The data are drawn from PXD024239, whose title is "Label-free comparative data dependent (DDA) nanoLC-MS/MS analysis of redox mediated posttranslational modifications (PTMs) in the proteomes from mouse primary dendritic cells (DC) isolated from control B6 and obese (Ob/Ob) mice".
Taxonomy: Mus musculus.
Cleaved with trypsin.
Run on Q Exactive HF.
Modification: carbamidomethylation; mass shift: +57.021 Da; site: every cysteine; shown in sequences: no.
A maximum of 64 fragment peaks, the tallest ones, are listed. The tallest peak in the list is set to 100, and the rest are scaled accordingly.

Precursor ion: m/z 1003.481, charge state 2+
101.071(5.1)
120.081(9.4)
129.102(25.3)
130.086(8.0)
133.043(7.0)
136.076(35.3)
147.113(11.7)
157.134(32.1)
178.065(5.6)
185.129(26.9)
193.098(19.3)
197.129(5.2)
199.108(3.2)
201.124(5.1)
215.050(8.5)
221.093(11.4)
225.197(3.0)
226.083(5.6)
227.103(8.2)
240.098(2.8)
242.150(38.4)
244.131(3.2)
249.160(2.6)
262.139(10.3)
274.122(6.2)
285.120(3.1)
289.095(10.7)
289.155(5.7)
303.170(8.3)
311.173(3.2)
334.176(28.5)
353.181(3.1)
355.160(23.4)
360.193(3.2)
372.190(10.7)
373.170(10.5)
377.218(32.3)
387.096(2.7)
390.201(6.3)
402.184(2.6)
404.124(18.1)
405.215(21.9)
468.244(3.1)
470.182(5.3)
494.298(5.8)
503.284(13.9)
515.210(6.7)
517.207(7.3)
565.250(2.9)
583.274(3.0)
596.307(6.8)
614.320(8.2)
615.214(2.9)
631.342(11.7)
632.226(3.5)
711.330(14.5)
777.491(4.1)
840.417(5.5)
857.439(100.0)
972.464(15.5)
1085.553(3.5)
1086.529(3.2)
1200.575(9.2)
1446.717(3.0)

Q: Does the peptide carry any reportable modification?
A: No, none to report.

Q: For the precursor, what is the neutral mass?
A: The calculation (m/z − 1.00728) × 2 returns 2004.947 Da.

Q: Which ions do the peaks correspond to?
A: 857.44 = y7+, 242.15 = b3+, 136.08 = Y immonium, 377.22 = a4+, 157.13 = a2+, 334.18 = internal IGY, 185.13 = b2+, 129.10 = y1-H2O+, 355.16 = internal PEQ, 405.22 = b4+, 193.10 = internal GY-CO, 404.12 = internal CQD, 972.46 = y8+, 711.33 = internal PEQLQD, 503.28 = y4+, 631.34 = y5+, 147.11 = y1+, 221.09 = internal GY, 289.10 = internal CQ, 372.19 = y3-H2O+, 373.17 = y3-NH3+, 262.14 = y2+, 1200.58 = y10+, 614.32 = y5-NH3+, 227.10 = internal PE, 130.09 = y1-NH3+, 517.21 = internal ICQD, 133.04 = C(cam) immonium, 596.31 = internal PEQLQ, 390.20 = y3+, 274.12 = internal IC, 840.42 = y7-NH3+, 101.07 = Q immonium, 1085.55 = y9+, 199.11 = internal PE-CO, 244.13 = y2-H2O+, 468.24 = internal PEQL, 402.18 = internal ICQ

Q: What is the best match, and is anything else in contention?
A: AIGYICQDIDPEQLQDK [99%]